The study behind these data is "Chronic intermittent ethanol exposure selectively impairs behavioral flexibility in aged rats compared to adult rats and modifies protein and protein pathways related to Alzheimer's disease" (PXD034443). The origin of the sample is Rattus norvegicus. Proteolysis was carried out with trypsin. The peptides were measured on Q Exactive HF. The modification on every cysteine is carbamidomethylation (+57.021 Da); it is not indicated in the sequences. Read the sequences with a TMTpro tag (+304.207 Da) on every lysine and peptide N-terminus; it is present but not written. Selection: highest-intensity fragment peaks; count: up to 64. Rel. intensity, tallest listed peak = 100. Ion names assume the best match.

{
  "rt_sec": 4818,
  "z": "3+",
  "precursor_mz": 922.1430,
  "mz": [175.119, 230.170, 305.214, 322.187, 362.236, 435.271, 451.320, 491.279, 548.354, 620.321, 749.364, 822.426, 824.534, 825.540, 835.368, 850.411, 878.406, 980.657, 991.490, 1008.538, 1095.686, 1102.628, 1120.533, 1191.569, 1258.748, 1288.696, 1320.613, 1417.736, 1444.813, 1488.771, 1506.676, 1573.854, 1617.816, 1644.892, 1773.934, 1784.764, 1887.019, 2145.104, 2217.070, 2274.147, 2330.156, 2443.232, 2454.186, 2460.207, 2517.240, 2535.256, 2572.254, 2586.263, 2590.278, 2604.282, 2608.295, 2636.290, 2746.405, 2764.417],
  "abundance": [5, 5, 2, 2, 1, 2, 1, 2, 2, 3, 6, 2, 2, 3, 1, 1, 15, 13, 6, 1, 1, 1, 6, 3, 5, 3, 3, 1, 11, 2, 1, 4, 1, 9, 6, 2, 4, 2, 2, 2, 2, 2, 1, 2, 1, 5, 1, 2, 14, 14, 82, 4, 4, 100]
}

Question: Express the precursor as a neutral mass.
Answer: With 1.00728 as the proton mass, (m/z − 1.00728) × 3 = 2763.407 Da.

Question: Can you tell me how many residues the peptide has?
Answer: It contains 18 residues.

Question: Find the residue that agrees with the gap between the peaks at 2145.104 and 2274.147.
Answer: A residue mass of 129.043, that of glutamate (E), matches the observed gap of 129.043.

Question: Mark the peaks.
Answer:
2764.42 → precursor
878.41 → b5
980.66 → y5
1444.81 → y9
1644.89 → y11
1120.53 → b7
991.49 → b6
749.36 → b4
1773.93 → y12
175.12 → y1
1258.75 → y7
1573.85 → y10
1887.02 → y13
620.32 → b3
1320.61 → b9
1191.57 → b8
491.28 → b2
2274.15 → y16
2145.10 → y15
2330.16 → b15
1784.76 → b13
305.21 → tag ion
2217.07 → b14
322.19 → y2
435.27 → y3
2443.23 → b16
548.35 → y4
1095.69 → y6
850.41 → a5
1008.54 → y14 2+
1506.68 → b11
362.24 → b1

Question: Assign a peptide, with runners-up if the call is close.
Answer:
1. GEEEEIEAEGEYDKLLFR [confident, 99%]

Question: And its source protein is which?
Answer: Microtubule-associated protein 2 (Map2, P15146), residues 1241 to 1258.

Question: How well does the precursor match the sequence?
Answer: Against the calculated m/z of 922.1439, the error is -1.0 ppm.